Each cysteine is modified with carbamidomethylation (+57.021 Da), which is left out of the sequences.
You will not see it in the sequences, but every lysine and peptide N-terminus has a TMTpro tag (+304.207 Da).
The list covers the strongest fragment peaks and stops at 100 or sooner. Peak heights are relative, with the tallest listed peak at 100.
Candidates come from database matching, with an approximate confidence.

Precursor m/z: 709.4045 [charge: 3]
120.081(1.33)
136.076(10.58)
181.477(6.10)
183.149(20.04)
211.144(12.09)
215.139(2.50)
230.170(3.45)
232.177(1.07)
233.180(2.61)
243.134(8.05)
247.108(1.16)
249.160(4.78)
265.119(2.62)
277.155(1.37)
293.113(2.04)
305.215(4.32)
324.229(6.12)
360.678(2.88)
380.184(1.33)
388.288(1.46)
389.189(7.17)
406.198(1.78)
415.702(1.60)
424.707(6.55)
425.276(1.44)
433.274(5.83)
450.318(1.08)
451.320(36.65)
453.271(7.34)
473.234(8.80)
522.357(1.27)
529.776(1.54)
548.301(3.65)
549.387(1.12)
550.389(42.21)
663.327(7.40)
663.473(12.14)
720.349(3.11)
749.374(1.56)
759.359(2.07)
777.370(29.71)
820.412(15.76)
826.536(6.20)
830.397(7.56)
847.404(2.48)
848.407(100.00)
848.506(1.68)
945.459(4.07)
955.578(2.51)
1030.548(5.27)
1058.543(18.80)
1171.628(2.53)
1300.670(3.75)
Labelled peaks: y1 at 451.32, y2 at 550.39, y3 at 663.47, y4 at 826.54, y5 at 955.58, b1 at 433.27, b2 at 548.30, b3 at 663.33, b4 at 720.35, b5 at 777.37, b6 at 848.41, b7 at 945.46, b8 at 1058.54, b9 at 1171.63, b10 at 1300.67, b5-H2O at 759.36, b6-H2O at 830.40, a5 at 749.37, a6 at 820.41, a8 at 1030.55, PI-CO internal at 183.15, PI internal at 211.14, LE-CO internal at 215.14, LE internal at 243.13, YI-CO internal at 249.16, EY-CO internal at 265.12, YI internal at 277.16, EY internal at 293.11, PIL internal at 324.23, LEY internal at 406.20, PILE internal at 453.27, immonium Y at 136.08, cleaved tag at 305.22
Candidates, best first:
- QDDGGAPILEYIVK	99%
Precursor error: +0.0 ppm | Share of listed intensity explained: 88% | Backbone bonds with an ion: 13 of 13 | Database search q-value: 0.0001 | Neutral mass: 2125.192 Da

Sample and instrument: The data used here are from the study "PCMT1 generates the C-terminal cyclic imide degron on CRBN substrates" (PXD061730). The study covers Homo sapiens and Mus musculus. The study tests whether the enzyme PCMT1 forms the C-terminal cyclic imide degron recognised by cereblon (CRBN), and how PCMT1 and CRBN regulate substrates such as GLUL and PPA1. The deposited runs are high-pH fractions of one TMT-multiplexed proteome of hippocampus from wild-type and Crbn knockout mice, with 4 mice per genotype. Sample conditions: run type: fraction series; material: hippocampus; tmt channels: wild type and Crbn knockout mice (4 each); fraction: 7. The protease used was trypsin. Setup: Orbitrap Eclipse, HCD.